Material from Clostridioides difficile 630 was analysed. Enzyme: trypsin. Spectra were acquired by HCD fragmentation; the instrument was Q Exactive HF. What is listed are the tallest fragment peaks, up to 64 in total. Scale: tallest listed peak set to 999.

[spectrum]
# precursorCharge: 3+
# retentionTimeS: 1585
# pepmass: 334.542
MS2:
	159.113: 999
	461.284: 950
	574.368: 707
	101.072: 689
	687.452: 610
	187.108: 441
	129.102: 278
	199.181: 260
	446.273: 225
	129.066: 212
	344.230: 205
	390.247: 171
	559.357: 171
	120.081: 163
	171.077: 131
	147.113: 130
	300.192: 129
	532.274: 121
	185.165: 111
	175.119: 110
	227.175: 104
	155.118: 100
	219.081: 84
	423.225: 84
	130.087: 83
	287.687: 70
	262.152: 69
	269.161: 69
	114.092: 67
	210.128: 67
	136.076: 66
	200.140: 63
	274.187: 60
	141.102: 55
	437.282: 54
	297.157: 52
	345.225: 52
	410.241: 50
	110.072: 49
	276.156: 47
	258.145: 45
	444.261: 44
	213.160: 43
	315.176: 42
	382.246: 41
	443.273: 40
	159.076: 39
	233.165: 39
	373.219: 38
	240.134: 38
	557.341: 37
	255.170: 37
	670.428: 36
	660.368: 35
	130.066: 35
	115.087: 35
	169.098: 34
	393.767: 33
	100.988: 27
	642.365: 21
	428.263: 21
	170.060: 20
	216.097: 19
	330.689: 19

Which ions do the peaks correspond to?
y1+ +K (147.113), y3+ +SR (390.247), y4+ +A (461.284), y5+ +L (574.368), y5++ (287.687), y6+ +L (687.452), y6++ (344.230), y7++ +V (393.767), y8++ +S (437.282), b2+ +GA (129.066), b3+ +S (216.097), y1-H2O+ (129.102), y1-NH3+ (130.087), y3-NH3+ (373.219), y4-H2O+ (443.273), y4-NH3+ (444.261), y5-NH3+ (557.341), y6-NH3+ (670.428), b4-H2O+ (297.157), b5-H2O+ (410.241), a2+ (101.072), int AS (159.076), int SV-CO (159.113), int SV-H2O (169.098), int VL-CO (185.165), int SV (187.108), int LL-CO (199.181), int VL (213.160), int LL (227.175), int ASV-H2O (240.134), int ASV (258.145), int SVL (300.192), int ASR (315.176), int LASR (428.263)

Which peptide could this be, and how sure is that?
GASVLLASRK (near certain)

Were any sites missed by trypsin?
After R9; 1 in total.

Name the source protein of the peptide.
Transcriptional repressor ccpn (CD630_24120, Q181Z7), residues 160 to 169.